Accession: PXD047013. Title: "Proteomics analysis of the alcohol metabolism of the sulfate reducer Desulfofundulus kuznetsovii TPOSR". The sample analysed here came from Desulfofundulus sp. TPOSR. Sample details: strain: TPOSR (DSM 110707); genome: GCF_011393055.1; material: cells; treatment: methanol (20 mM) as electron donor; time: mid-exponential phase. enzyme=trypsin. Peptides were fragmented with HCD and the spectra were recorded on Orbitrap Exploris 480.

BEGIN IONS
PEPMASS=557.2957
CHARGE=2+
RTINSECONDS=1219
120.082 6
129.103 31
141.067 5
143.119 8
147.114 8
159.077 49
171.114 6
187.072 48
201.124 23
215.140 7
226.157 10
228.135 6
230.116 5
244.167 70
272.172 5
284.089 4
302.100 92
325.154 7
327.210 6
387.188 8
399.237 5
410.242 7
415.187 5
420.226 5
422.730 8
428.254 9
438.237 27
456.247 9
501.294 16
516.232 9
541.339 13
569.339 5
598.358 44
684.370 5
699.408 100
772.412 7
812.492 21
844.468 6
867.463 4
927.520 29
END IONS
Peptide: DADITGPSIPK [99%]
Mods: none | Formula: C48H80N12O18 | Error: +4.9 ppm | Bonds covered: 7 of 10 | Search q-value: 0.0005 | Peptide ends: one end was not made by the enzyme | Order not shown by the fragments: D1-A2, P7-I9
Annotated peaks:
ion	m/z
y7	699.41
b3	302.10
y2	244.17
a2	159.08
b2	187.07
y6	598.36
y1-H2O	129.10
y9	927.52
internal SI	201.12
y8	812.49
y5	541.34
y2-H2O	226.16
b5	516.23
y1	147.11
a4	387.19
internal IT	215.14
b4	415.19
b3-H2O	284.09